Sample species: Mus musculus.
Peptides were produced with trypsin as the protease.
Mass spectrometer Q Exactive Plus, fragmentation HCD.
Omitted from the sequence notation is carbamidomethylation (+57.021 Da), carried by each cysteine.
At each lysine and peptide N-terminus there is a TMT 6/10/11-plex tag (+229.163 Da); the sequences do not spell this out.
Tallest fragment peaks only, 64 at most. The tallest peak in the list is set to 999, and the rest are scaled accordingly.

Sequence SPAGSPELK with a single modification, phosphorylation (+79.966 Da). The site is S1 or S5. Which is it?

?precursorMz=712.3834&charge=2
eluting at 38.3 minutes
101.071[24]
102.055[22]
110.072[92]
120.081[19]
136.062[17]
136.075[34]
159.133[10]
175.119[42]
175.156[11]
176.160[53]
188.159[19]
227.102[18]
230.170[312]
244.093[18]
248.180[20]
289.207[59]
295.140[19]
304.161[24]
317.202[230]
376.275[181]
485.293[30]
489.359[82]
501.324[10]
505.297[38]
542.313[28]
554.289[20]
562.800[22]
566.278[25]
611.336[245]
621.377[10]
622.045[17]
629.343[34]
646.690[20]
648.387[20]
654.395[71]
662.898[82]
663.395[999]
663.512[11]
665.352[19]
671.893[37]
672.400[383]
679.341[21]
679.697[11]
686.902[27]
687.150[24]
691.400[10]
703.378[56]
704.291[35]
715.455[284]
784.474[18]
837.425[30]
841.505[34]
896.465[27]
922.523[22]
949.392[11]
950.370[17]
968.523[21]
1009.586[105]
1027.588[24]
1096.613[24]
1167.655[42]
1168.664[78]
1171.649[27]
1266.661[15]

It is S5, and not S1, that fits b1 at 317.202, b3 at 485.293 and b4 at 542.313. The peptide is SPAGS(ph)PELK; the site is S5.

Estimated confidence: 99%
Peak annotations: 376.275 = y1; 489.359 = y2; 715.455 = y4; 554.289 = y8^2; 317.202 = b1; 485.293 = b3; 542.313 = b4; 784.474 = y5-H3PO4; 841.505 = y6-H3PO4; 1009.586 = y8-H3PO4; 505.297 = y8-H3PO4^2; 611.336 = b5-H3PO4; 837.425 = b7-H3PO4; 289.207 = a1; 663.395 = precursor-H3PO4^2; 703.378 = precursor-H2O^2; 227.102 = internal-PE; 102.055 = imm(E); 230.170 = tag ion